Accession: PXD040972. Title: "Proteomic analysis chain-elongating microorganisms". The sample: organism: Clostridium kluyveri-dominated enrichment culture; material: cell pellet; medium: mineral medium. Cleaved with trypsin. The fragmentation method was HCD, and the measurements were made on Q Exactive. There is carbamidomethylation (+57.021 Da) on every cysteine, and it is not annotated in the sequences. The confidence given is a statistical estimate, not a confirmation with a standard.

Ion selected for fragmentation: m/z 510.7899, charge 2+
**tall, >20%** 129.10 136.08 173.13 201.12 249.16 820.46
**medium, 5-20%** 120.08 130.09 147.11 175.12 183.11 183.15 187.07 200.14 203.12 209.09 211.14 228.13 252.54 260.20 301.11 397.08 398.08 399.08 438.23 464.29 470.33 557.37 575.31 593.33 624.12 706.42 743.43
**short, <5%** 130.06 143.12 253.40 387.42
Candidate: SLNLEGFIK - 0.99
Chemical formula: C47H77N11O14
Mass error: +0.1 ppm
Explained intensity: 56%
Cleavages seen: 6 of 8
Observed mass: 1019.565 Da
Fragment ions: y1 147.11, y2 260.20, y4 464.29, y5 593.33, y6 706.42, y7 820.46, b2 201.12, y1-H2O 129.10, y1-NH3 130.09, y5-H2O 575.31, b2-H2O 183.11, a2 173.13, int(EG) 187.07, int(LN-CO) 200.14, int(LN) 228.13, imm. F 120.08